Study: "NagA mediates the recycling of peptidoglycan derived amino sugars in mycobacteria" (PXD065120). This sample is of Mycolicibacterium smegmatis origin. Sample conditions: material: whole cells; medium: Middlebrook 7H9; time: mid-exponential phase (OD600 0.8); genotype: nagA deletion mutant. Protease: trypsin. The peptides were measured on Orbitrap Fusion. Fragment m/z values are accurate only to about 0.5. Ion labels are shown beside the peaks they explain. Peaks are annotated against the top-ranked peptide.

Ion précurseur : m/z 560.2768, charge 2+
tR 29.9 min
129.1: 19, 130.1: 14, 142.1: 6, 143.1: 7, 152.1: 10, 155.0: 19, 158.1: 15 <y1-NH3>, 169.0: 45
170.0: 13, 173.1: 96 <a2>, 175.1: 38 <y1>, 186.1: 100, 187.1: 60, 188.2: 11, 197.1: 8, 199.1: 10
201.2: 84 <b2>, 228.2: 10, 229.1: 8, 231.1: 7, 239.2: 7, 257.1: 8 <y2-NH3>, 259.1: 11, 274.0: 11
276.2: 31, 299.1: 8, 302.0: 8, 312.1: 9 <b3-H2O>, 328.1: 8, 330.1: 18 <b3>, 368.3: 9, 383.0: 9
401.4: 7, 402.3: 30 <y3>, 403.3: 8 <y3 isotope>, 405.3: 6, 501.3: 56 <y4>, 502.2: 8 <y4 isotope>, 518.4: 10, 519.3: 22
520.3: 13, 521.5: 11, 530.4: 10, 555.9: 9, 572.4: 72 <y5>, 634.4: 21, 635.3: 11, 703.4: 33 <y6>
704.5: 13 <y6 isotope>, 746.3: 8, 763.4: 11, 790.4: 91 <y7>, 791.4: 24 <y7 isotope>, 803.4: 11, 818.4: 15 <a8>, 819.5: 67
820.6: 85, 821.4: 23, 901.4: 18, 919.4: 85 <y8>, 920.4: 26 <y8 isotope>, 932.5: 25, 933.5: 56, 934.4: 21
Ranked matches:
1. AEESMAVQVR - 99%
PTMs: none; Elemental formula: C45H78N14O17S; Theoretical neutral mass: 1118.5390 Da; Explained intensity: 45%; Bond coverage: 7 of 9; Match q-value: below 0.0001; Precursor neutral mass: 1118.539 Da